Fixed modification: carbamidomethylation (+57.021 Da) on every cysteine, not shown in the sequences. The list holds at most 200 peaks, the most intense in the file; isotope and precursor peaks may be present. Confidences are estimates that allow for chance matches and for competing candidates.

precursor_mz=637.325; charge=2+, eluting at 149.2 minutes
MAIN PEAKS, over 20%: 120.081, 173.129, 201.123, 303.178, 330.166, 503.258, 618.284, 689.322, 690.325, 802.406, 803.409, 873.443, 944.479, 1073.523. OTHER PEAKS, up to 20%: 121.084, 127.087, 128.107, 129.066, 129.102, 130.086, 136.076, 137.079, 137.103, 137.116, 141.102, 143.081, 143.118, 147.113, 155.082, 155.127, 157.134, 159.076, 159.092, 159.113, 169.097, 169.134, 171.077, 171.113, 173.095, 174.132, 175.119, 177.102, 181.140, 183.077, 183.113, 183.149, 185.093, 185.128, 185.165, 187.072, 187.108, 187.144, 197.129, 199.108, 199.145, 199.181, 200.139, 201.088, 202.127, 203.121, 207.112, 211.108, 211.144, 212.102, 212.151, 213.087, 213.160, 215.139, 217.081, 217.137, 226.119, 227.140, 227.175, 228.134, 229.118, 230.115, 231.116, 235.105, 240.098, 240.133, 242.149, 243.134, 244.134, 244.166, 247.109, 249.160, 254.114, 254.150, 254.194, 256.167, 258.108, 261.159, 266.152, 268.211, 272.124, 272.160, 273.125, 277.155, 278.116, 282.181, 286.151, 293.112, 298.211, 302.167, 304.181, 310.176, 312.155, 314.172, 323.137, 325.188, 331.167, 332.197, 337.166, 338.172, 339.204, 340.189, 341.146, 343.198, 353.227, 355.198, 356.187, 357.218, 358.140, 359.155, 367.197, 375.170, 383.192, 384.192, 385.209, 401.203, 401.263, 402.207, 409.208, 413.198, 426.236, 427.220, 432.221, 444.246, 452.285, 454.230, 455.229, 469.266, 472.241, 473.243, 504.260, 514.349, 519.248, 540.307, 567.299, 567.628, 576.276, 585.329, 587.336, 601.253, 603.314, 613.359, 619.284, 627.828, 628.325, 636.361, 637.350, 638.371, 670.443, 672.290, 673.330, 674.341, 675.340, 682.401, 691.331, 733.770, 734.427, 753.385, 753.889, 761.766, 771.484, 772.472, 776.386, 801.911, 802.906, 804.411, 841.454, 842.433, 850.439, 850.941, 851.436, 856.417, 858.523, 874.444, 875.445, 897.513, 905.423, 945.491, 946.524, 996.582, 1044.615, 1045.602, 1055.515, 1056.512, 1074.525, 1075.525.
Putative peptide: SLQ(deam)AAIADAEQR
P(correct): 0.99
Modifications: deamidation on Q3
Elemental formula: C52H88N16O21
Monoisotopic mass: 1272.6310 Da
Intensity explained: 64%
From protein: Keratin, type II cytoskeletal 6C (KRT6C, P48668)
Measured neutral mass: 1272.635 Da
Annotation: 173.129 a2, 689.322 y6, 201.123 b2, 802.406 y7, 873.443 y8, 503.258 y4, 944.479 y9, 618.284 y5, 330.166 b3, 1073.523 y10, 690.325 y6 M+1, 303.178 y2, 803.409 y7 M+1, 472.241 b5, 454.230 b5-H2O, 874.444 y8 M+1, 401.203 b4, 945.491 y9 M+1, 383.192 b4-H2O, 175.119 y1, 201.088 int(Q(deam)A), 1074.525 y10 M+1, 272.124 int(Q(deam)AA), 185.128 int(AI), 183.113 b2-H2O, 243.134 int(LQ(deam)), 504.260 y4 M+1, 619.284 y5 M+1, 157.134 int(AI-CO), 202.127 b2 M+1, 174.132 a2 M+1, 312.155 b3-H2O, 314.172 int(LQ(deam)A), 432.221 y3, 215.139 int(LQ(deam)-CO), 444.246 a5, 286.151 y2-NH3, 473.243 b5 M+1, 385.209 int(LQ(deam)AA), 331.167 b3 M+1, 691.331 y6 M+2, 804.411 y7 M+2, 1055.515 y10-H2O, 875.445 y8 M+2, 455.229 b5-H2O M+1, 256.167 int(AAI), 143.081 int(AA), 1075.525 y10 M+2, 585.329 b6, 159.076 int(AD-CO), 672.290 y6-NH3, 402.207 b4 M+1, 230.115 int(EQ-CO), 753.385 b8-H2O, 304.181 y2 M+1, 258.108 int(EQ), 187.072 int(AD), 1056.512 y10-H2O M+1, 842.433 b9, 240.098 int(EQ-H2O), 856.417 y8-NH3, 601.253 y5-NH3, 384.192 b4-H2O M+1, 273.125 int(Q(deam)AA) M+1, 244.134 int(LQ(deam)) M+1

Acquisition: This sample is of Homo sapiens origin. Experimental condition: material: cells. The spectra were recorded with HCD fragmentation.